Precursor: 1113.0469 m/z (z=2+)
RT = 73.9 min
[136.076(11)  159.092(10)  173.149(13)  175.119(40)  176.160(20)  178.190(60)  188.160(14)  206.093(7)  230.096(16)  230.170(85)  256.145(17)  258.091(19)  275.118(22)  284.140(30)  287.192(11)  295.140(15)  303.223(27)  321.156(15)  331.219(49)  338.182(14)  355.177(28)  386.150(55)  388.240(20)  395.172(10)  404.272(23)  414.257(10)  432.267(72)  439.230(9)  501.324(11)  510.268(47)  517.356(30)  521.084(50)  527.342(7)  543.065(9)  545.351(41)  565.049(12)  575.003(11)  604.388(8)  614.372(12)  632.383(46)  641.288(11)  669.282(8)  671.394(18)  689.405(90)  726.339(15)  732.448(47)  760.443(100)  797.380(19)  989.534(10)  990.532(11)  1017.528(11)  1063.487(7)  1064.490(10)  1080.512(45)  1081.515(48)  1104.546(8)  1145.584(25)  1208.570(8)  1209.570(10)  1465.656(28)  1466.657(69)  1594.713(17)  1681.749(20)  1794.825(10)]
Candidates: {"[+229.1629]-TTLSGAPC[+57.0215]QPWASEATYR": "firm"}
PTMs: a TMT 6/10/11-plex tag on the N-terminus and carbamidomethylation on C8; Chemical formula: C94[13C]4H150N25[15N]O31S; Explained intensity: 74%; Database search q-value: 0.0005; From protein: Coagulation factor XII (F12, P00748); Protein's organism: Homo sapiens; Observed mass: 2224.079 Da
Peak labels: 175.119: y1, 338.182: y2, 439.230: y3, 510.268: y4, 726.339: y6, 797.380: y7, 1080.512: y9, 1208.570: y10, 1465.656: y12, 331.219: b1, 432.267: b2, 545.351: b3, 632.383: b4, 689.405: b5, 760.443: b6, 1017.528: b8, 1145.584: b9, 321.156: y2-NH3, 1063.487: y9-NH3, 414.257: b2-H2O, 527.342: b3-H2O, 614.372: b4-H2O, 671.394: b5-H2O, 303.223: a1, 404.272: a2, 517.356: a3, 604.388: a4, 732.448: a6, 989.534: a8, 230.096: internal PC[+57.0215]-CO, 256.145: internal PW-CO, 258.091: internal PC[+57.0215], 284.140: internal PW, 355.177: internal PWA, 386.150: internal PC[+57.0215]Q, 669.282: internal PC[+57.0215]QPW, 136.076: imm(Y), 159.092: imm(W), 230.170: whole tag, 990.532: a8 isotope, 1081.515: y9 isotope, 1209.570: y10 isotope

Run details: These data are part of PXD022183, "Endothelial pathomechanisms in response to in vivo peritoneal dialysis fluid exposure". Sample origin: Homo sapiens. Digestion of the proteins employed trypsin. The instrument in this experiment was Q Exactive; ions were fragmented by HCD.